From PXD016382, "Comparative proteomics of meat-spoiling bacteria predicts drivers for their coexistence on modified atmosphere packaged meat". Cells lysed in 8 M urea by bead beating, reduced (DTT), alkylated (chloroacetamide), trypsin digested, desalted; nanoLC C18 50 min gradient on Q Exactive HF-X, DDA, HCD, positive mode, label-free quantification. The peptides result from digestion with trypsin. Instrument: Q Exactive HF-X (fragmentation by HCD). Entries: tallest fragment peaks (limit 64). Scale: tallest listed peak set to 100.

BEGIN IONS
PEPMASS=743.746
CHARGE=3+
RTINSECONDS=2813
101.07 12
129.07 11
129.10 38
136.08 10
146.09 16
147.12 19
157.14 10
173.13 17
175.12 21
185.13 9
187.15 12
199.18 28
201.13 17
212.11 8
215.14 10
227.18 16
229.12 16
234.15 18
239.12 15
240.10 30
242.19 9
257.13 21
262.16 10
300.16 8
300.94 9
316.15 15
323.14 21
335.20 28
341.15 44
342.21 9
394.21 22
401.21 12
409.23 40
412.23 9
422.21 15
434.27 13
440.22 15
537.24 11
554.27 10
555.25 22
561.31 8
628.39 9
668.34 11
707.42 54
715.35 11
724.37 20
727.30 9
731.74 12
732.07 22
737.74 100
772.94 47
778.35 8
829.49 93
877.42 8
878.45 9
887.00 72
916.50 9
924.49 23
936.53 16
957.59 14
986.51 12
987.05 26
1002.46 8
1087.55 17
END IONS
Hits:
  QQTVDLMGTGQLKPQGIVTSK: 99%
Mods: none
Molecular formula: C95H165N27O32S
Calculated monoisotopic mass: 2228.1835 Da
Explained intensity: 62%
Bond coverage: 12 of 20
Protein: Butanediol dehydrogenase (bdhA, A0A1D2L4Z9)
Residues: 298-318
Taxon: Brochothrix thermosphacta
Order taken from the database: D5-L6, G8-T9, G10-L12, P14-I17
Fragment assignments:
- a1, 101.07
- y1-H2O, 129.10
- y1, 147.12
- internal TV-CO, 173.13
- internal TV, 201.13
- internal DL, 229.12
- y2, 234.15
- b2-H2O, 239.12
- b2-NH3, 240.10
- internal LK, 242.19
- b2, 257.13
- internal TVD, 316.15
- y3, 335.20
- b3-NH3, 341.15
- y4, 434.27
- b4-NH3, 440.22
- b5-H2O, 554.27
- b5-NH3, 555.25
- y12++, 628.39
- b6-NH3, 668.34
- y14++, 707.42
- parent-H2O+++, 737.74
- y15++, 772.94
- y8, 829.49
- y17++, 887.00
- y18++, 936.53
- y9, 957.59
- y19++, 987.05